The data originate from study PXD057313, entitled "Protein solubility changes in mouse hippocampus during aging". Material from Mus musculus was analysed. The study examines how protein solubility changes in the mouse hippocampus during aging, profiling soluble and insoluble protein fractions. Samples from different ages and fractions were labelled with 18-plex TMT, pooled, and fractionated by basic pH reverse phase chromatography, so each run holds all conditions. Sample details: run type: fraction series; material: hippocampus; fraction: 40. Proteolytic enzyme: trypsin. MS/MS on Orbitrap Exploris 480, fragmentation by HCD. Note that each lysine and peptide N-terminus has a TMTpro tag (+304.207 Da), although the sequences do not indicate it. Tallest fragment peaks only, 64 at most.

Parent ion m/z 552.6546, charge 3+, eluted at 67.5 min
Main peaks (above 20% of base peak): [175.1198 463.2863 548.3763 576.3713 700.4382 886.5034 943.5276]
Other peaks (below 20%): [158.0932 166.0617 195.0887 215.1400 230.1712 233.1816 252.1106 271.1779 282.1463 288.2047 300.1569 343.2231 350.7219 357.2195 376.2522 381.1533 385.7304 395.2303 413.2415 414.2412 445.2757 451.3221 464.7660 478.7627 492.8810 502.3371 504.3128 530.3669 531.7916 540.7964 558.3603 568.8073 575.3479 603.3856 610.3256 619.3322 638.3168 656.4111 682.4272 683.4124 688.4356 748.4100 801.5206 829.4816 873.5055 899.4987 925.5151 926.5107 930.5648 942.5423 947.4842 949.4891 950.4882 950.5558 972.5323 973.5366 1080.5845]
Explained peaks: 158.0932 (y1-NH3+) | 175.1198 (y1+) | 195.0887 (internal-HG) | 215.1400 (internal-TI) | 252.1106 (internal-HGG) | 271.1779 (y2-NH3+) | 282.1463 (internal-PTT-H2O) | 288.2047 (y2+) | 300.1569 (internal-PTT) | 350.7219 (y6++) | 357.2195 (b4++) | 376.2522 (b1+) | 381.1533 (internal-HGGE) | 385.7304 (b5++) | 413.2415 (internal-PTTI) | 414.2412 (b6++) | 445.2757 (b2-H2O+) | 463.2863 (b2+) | 478.7627 (b7++) | 502.3371 (y4+) | 531.7916 (y10-H2O++) | 540.7964 (y10++) | 548.3763 (a3+) | 558.3603 (b3-H2O+) | 568.8073 (b9-H2O++) | 576.3713 (b3+) | 603.3856 (y5+) | 619.3322 (b10-H2O++) | 682.4272 (y6-H2O+) | 683.4124 (y6-NH3+) | 700.4382 (y6+) | 829.4816 (y7+) | 886.5034 (y8+) | 925.5151 (y9-H2O+) | 926.5107 (y9-H2O+ isotope) | 943.5276 (y9+) | 1080.5845 (y10+)
Candidate: ASLHGGEPTTIIR
Chance of being right: 0.99
Modified residues: only the fixed ones
Calculated monoisotopic mass: 1654.9327 Da
Mass error: +5.6 ppm
Explained intensity: 83%
Backbone bonds with an ion: 11 of 12
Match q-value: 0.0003
Protein: Nidogen-1 (Nid1, P10493)
Taxon: Mus musculus